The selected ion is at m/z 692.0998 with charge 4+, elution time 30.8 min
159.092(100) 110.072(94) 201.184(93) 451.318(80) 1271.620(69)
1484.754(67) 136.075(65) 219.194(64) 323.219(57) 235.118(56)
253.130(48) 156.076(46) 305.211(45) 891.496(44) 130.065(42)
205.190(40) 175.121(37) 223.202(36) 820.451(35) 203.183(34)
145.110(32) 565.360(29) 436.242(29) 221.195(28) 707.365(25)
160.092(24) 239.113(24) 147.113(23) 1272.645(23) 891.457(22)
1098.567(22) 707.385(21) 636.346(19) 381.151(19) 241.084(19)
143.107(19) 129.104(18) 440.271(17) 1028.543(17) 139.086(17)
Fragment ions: y1 +K[iTRAQ8plex] (451.318), y2 +N (565.360), b4 (707.365), b5 +L (820.451), b6 +A (891.496), b7 +H (1028.543), b10 +GAD (1271.620), b12 +VN (1484.754), internal-HGAD (381.151), immonium H (110.072), immonium W (159.092), cleaved tag (305.211)
Likeliest peptide: [iTRAQ8plex]-MAEALAHGADVNWANSEENK[iTRAQ8plex]
ID confidence: good
Lower-ranked matches: none in contention
Error: +0.0 ppm | Intensity explained: 39% | Bonds covered: 8 of 19 | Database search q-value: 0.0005 | Taxon: Felis catus | Neutral mass: 2764.370 Da

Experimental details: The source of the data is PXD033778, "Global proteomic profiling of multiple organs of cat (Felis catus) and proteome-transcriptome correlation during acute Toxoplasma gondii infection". The specimen is from Felis catus. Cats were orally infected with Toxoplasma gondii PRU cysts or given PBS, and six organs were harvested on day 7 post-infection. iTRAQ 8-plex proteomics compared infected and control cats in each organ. The sample: time: 7 days post-infection. The peptides result from digestion with trypsin. Instrument = TripleTOF 5600.